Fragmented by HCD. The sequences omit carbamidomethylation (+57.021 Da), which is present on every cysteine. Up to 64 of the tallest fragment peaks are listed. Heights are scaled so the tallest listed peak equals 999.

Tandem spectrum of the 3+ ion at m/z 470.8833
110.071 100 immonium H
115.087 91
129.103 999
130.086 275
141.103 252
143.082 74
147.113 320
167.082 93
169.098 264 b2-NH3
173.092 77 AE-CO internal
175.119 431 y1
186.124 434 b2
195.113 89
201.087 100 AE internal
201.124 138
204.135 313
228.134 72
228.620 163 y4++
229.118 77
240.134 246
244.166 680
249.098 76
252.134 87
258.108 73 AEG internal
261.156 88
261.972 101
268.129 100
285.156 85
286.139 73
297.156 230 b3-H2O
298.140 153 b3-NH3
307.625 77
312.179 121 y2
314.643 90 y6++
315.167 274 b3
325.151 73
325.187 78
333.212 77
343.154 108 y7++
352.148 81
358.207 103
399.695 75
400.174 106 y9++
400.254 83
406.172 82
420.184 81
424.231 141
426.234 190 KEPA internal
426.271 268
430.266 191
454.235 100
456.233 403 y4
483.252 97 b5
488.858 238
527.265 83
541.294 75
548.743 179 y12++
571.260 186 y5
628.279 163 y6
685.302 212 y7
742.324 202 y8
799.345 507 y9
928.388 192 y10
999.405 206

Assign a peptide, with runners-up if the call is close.
GKEPAEGGGGDGSHR
Match confidence: confident, 99%

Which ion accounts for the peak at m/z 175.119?
Assignment for m/z 175.119: y1, i.e. the last residue (R), charge 1+.